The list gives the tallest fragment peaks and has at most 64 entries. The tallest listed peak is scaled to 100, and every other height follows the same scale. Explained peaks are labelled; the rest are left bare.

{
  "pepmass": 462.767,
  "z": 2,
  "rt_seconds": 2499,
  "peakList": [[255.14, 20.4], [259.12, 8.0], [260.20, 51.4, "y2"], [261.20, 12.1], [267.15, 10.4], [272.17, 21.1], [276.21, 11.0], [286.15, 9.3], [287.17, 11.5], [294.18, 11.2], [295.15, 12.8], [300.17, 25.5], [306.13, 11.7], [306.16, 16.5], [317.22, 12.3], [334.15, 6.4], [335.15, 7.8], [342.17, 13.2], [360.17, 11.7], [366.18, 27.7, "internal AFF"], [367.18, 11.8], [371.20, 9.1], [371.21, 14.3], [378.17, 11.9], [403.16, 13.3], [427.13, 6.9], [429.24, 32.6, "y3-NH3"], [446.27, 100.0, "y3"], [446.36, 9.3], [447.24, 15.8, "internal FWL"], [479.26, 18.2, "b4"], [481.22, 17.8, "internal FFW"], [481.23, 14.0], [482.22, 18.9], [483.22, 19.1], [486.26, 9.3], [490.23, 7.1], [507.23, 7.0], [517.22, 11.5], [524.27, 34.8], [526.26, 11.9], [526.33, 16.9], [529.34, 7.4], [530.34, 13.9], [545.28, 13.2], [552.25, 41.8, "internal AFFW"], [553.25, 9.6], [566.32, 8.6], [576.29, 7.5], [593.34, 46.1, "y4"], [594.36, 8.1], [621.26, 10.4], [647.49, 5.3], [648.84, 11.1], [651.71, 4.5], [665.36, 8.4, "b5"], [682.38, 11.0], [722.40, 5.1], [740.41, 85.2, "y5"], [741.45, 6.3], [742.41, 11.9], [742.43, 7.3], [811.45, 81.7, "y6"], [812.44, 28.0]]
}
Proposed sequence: IAFFWLK - 99%
Modifications: none
Elemental formula: C50H69N9O8
Theoretical neutral mass: 923.5269 Da
Explained intensity: 46%
Backbone bonds with an ion: 5 of 6
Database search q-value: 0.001
Species: Mus musculus
Measured neutral mass: 923.519 Da
Order not shown by the fragments: L6-K7

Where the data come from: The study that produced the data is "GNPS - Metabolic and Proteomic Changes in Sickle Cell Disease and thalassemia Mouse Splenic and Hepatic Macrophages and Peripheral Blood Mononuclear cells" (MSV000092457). Organism of origin: Mus musculus. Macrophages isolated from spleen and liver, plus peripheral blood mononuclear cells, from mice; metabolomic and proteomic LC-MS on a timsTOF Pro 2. Protein cleavage by trypsin. The instrument in this experiment was timsTOF Pro 2.